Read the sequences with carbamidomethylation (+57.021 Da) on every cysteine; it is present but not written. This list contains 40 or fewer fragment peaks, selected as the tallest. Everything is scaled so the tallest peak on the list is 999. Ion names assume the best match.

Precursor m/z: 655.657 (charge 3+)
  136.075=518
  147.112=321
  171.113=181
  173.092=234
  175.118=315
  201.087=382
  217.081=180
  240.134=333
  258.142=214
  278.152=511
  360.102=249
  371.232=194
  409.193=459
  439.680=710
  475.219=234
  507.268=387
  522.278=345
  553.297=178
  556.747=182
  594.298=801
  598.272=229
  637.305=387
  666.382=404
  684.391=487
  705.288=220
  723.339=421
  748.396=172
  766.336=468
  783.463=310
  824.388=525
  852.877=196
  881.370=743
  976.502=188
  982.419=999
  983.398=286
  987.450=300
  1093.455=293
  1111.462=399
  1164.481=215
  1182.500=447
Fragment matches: y8 982.419, y7 881.370, y2 278.152, b6 684.391, y6 766.336, y3 409.193, y10 1182.500, b6-18 666.382, y9 1111.462, y5 637.305, internal-EA 201.087, y4 522.278, b2-18 240.134, y1 147.112, b7 783.463, y9-18 1093.455, internal-DED 360.102, internal-EA-28 173.092, y10-18 1164.481, b2 258.142, b3 371.232, internal-AV 171.113, internal-TD 217.081
Candidates, best first: {"EKLIEAVAETDEDLMMK": 0.99}
Monoisotopic mass: 1963.9482 Da
Matched intensity: 60%
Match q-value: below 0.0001
Organism: Streptococcus mutans
Measured neutral mass: 1963.949 Da
Order not fixed by the main ion series: E1-K2, I4-A6

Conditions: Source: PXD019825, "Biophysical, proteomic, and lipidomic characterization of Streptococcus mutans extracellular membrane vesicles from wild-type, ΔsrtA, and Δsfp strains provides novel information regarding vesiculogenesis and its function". The sample material stems from Streptococcus mutans serotype C. Sample details: material: cytoplasmic membrane; medium: Terleckyj defined medium; genotype: srtA deletion. Proteins were subjected to digestion with trypsin. Instrument = Q Exactive HF.